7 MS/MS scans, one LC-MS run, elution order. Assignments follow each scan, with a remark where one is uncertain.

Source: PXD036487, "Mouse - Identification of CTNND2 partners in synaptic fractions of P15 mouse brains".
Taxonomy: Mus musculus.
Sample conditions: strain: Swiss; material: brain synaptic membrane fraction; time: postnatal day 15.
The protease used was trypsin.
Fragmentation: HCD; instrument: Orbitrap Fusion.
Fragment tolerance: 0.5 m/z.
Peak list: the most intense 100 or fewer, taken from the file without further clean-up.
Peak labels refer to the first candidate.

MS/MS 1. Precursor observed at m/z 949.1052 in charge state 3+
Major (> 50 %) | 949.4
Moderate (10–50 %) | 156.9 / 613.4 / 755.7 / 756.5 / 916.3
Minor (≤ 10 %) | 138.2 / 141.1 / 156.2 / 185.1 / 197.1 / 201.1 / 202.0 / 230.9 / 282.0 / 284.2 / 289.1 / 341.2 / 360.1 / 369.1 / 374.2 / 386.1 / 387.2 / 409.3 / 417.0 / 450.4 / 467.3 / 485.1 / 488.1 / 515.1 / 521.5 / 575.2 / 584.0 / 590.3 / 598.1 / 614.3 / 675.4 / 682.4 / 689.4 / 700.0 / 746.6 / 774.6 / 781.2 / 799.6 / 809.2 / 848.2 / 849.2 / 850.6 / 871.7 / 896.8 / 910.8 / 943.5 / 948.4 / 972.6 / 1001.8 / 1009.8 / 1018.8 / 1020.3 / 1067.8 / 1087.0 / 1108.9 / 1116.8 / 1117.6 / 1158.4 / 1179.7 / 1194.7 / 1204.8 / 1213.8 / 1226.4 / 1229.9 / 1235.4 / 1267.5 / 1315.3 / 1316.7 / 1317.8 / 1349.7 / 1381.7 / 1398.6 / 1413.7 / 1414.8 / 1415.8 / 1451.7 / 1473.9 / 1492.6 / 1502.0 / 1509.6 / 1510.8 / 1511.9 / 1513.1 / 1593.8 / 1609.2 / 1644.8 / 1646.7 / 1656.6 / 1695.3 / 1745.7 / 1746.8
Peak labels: -
Top candidate: unknown

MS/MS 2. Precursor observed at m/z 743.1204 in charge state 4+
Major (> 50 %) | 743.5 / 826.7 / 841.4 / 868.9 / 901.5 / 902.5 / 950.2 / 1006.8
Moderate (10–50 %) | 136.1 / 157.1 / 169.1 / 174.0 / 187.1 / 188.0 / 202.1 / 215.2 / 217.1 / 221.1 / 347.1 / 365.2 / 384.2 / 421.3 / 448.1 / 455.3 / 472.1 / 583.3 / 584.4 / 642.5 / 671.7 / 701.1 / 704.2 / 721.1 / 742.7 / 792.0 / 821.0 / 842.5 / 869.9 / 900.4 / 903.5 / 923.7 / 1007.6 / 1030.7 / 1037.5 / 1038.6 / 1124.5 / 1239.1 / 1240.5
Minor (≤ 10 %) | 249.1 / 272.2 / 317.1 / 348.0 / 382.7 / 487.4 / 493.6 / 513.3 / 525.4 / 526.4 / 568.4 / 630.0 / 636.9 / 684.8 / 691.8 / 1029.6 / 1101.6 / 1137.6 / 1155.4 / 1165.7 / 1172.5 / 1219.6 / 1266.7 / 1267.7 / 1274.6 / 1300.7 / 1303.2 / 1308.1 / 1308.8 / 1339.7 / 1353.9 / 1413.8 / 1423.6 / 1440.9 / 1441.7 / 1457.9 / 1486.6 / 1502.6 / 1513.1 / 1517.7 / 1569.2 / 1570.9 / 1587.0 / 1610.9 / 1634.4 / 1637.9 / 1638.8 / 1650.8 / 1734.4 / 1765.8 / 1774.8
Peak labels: 136.1 [immonium Y] | 174.0 [a2] | 202.1 [b2] | 347.1 [b3-H2O] | 365.2 [b3] | 421.3 [y7^2] | 487.4 [y4] | 583.3 [y10^2] | 826.7 [y22^3] | 841.4 [y7] | 842.5 [y7 iso1] | 923.7 [y25^3] | 1006.8 [b19-H2O^2] | 1037.5 [y9] | 1038.6 [y9 iso1] | 1155.4 [y20^2] | 1165.7 [y10] | 1239.1 [y22^2] | 1266.7 [y11] | 1267.7 [y11 iso1] | 1303.2 [y24^2] | 1517.7 [b14]
Top candidate: NSYGAPAEDIKQN[+0.9840]QVSTQPVPQEPSRK - 40%; else NSYGAPAEDIKQNQ[+0.9840]VSTQPVPQEPSRK - 30%; else NSYGAPAEDIKQ[+0.9840]NQVSTQPVPQEPSRK - 25%

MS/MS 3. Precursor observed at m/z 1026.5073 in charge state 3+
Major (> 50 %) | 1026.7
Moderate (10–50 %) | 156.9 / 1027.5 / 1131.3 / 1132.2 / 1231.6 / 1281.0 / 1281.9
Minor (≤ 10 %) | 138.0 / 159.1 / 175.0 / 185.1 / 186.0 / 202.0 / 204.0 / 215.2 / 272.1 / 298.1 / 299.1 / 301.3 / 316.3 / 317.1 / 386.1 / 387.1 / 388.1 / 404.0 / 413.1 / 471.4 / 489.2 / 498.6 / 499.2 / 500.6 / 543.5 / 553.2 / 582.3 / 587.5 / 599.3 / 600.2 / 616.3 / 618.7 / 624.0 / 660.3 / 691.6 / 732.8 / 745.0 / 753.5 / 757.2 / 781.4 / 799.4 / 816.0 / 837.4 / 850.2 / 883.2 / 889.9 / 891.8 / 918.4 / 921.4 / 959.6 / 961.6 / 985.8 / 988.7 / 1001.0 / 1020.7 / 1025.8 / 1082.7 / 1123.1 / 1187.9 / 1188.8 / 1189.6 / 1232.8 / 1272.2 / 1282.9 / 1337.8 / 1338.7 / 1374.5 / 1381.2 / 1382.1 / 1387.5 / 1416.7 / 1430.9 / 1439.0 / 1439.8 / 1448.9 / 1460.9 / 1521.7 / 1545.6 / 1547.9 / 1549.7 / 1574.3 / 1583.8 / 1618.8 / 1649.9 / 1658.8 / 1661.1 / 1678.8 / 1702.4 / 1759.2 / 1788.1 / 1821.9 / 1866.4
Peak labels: 185.1 [b2-NH3] | 202.0 [b2] | 317.1 [b3] | 386.1 [b4-H2O] | 404.0 [b4] | 489.2 [a5] | 499.2 [b5-H2O] | 599.3 [b6-NH3] | 616.3 [b6] | 799.4 [b8-NH3] | 918.4 [b18^2] | 921.4 [y26^3] | 959.6 [y27^3] | 988.7 [y28^3] | 1020.7 [p-H2O^3] | 1131.3 [y21^2] | 1187.9 [y22^2] | 1231.6 [y23^2] | 1272.2 [y24-H2O^2] | 1281.0 [y24^2] | 1337.8 [y25^2] | 1381.2 [y26^2] | 1387.5 [b26^2] | 1416.7 [y13] | 1430.9 [b27^2] | 1439.0 [y27^2]
Top candidate: NSDSIVSLPQ[+0.9840]SDRSSSSSQESLNRPLSAK - 55%; else NSDSIVSLPQSDRSSSSSQ[+0.9840]ESLNRPLSAK - 15%

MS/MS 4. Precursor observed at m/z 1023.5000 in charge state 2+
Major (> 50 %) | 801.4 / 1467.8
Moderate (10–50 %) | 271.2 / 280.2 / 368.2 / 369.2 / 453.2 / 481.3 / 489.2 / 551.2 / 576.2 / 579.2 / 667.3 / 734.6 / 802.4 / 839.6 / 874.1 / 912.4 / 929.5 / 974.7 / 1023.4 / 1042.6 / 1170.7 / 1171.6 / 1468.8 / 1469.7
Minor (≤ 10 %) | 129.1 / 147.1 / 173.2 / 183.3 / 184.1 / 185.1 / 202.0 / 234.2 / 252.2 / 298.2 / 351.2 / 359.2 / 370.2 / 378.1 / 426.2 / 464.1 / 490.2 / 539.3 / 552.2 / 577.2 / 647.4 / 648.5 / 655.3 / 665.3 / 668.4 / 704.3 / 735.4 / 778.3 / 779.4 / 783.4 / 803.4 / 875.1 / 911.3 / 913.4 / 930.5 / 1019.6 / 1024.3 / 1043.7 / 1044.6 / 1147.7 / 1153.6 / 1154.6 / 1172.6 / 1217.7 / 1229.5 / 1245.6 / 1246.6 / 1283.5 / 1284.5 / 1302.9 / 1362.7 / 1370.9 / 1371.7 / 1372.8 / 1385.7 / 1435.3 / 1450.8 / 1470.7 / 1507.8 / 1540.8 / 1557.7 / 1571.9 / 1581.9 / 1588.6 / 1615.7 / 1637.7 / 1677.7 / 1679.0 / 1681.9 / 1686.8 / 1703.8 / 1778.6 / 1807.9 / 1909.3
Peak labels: 129.1 [y1-H2O] | 147.1 [y1] | 185.1 [b2-NH3] | 202.0 [b2] | 234.2 [y2] | 271.2 [b3-H3PO4] | 351.2 [b3-H2O] | 368.2 [b4-H3PO4] | 481.3 [b5-H3PO4] | 489.2 [y5] | 490.2 [y5 iso1] | 551.2 [a5] | 576.2 [y6] | 577.2 [y6 iso1] | 579.2 [b5] | 665.3 [b7-H3PO4] | 704.3 [y7] | 734.6 [y14^2] | 778.3 [b8-H3PO4] | 783.4 [y8-H2O] | 801.4 [y8] | 802.4 [y8 iso1] | 839.6 [y16^2] | 874.1 [y17-H3PO4^2] | 912.4 [y9-NH3] | 913.4 [y9-NH3 iso1] | 929.5 [y9] | 974.7 [p-H3PO4^2] | 1019.6 [b10-H3PO4] | 1042.6 [y10] | 1043.7 [y10 iso1] | 1147.7 [b11-H3PO4] | 1153.6 [y11-NH3] | 1170.7 [y11] | 1171.6 [y11 iso1] | 1245.6 [b11] | 1246.6 [b11 iso1] | 1450.8 [y14-NH3] | 1467.8 [y14] | 1468.8 [y14 iso1] | 1470.7 [b13] | 1540.8 [b14-NH3] | 1557.7 [b14] | 1637.7 [b15-NH3]
Top candidate: SNS[+79.9663]PLPSIQLQPQSPSASK - 90%; else S[+79.9663]NSPLPSIQLQPQSPSASK - 10%

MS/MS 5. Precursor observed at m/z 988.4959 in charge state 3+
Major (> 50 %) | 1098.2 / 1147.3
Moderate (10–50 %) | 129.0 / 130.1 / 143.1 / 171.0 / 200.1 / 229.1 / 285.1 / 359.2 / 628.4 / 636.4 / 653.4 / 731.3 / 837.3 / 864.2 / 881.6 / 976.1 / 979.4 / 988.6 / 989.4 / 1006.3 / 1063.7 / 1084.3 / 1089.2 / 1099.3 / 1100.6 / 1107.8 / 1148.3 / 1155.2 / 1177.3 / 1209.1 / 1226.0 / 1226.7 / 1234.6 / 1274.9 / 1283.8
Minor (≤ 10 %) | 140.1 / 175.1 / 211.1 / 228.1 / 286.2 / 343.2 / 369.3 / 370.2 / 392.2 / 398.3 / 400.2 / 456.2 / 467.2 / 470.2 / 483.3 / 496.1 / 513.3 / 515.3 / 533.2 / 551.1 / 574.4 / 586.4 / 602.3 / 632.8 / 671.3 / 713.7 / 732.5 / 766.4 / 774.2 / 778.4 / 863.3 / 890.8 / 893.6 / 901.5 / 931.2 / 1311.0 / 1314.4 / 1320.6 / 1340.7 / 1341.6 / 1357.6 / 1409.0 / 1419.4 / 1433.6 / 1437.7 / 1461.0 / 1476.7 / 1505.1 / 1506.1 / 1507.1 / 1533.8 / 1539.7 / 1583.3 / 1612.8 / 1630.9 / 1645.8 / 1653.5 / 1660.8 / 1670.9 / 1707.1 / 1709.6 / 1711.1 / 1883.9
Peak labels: 129.0 [y1-H2O] | 143.1 [a2 or b3^2] | 171.0 [b2] | 228.1 [y2-H2O] | 229.1 [y2-NH3] | 285.1 [b3] | 370.2 [a4] | 496.1 [b5-NH3] | 513.3 [b5] | 533.2 [y14^3] | 628.4 [y5] | 632.8 [y12-H3PO4^2] | 653.4 [b7-H2O] | 671.3 [b7] | 881.6 [y8-H3PO4] | 979.4 [y8] | 1006.3 [y19^2] | 1098.2 [y22-H3PO4^2 or y21^2] | 1107.8 [y9] | 1147.3 [y22^2] | 1177.3 [y24-H3PO4^2] | 1226.0 [y24^2] | 1234.6 [y25-H3PO4^2] | 1283.8 [y25^2] | 1311.0 [b27-H3PO4^2] | 1612.8 [y16-H3PO4]
Top candidate: GLNLDGTPALSTLGGFSPASKPSS[+79.9663]PREVK - 90%; else GLNLDGTPALSTLGGFSPASKPS[+79.9663]SPREVK - 10%

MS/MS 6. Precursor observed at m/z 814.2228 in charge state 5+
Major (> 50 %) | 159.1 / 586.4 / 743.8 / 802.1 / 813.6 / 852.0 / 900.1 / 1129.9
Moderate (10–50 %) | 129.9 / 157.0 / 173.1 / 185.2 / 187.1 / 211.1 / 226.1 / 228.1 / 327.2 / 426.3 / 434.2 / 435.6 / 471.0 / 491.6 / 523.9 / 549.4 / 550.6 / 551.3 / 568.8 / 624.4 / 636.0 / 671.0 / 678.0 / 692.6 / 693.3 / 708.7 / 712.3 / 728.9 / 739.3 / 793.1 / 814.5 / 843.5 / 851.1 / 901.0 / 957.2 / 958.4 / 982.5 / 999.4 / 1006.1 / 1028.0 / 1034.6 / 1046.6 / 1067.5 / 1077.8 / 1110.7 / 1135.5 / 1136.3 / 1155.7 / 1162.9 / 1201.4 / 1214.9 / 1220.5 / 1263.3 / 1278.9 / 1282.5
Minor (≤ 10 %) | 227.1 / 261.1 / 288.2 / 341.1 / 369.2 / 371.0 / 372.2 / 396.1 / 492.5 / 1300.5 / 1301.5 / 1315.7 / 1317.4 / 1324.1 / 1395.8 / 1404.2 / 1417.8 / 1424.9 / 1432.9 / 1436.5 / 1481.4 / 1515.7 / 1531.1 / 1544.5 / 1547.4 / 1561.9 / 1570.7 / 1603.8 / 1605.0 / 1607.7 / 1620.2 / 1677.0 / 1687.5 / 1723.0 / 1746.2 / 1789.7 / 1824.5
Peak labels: 157.0 [y1-H2O or a2] | 159.1 [immonium W] | 173.1 [y3^2] | 185.2 [b2] | 228.1 [y2-H2O] | 327.2 [y3-H2O] | 678.0 [y12^2] | 793.1 [y14^2 or b15-H2O^2] | 802.1 [b15^2] | 843.5 [y15^2] | 900.1 [b17^2 or y16^2] | 957.2 [b18^2] | 1028.0 [y19^2] | 1077.8 [y20^2]
Top candidate: ALSVHGLPVRWEAGEPVNVGAQLTTETQVHMLQDGVAR selected as M+1 - 50%; else ALSVHGLPVRWEAGEPVN[+0.9840]VGAQLTTETQVHMLQDGVAR - 5%

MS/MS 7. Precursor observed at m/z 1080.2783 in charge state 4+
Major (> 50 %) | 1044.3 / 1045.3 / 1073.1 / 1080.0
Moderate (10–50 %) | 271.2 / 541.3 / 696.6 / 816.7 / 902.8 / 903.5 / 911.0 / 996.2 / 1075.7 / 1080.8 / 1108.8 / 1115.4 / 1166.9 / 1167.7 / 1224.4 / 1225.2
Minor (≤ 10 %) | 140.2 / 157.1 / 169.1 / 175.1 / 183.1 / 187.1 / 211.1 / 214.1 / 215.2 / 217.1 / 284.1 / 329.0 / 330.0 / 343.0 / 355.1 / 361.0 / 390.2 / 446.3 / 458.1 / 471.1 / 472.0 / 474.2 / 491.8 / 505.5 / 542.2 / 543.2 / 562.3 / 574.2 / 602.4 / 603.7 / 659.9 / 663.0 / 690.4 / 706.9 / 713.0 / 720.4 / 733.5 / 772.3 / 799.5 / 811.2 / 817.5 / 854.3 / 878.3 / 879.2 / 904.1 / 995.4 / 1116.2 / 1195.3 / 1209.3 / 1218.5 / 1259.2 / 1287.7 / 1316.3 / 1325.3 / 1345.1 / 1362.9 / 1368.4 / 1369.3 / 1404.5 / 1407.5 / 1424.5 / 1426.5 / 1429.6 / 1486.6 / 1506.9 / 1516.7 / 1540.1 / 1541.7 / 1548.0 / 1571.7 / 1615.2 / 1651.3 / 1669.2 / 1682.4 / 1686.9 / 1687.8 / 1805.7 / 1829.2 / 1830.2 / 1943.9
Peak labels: 175.1 [y1] | 214.1 [b2] | 271.2 [y4^2] | 343.0 [b3] | 458.1 [b4] | 541.3 [y4] | 690.4 [b6] | 696.6 [y19^3] | 713.0 [y12^2] | 878.3 [y24^3] | 902.8 [y16^2] | 996.2 [y18^2] | 1044.3 [y19^2] | 1108.8 [y20^2] | 1516.7 [b13]
Top candidate: VNEDTMEPLRDSEGLCIPCQPGEPGLLVGQIN[+0.9840]QQDPLRR - 30%; else VNEDTMEPLRDSEGLCIPCQPGEPGLLVGQINQQ[+0.9840]DPLRR - 20%; else VNEDTMEPLRDSEGLCIPCQPGEPGLLVGQINQ[+0.9840]QDPLRR - 20%; else VNEDTMEPLRDSEGLCIPCQPGEPGLLVGQ[+0.9840]INQQDPLRR - 20%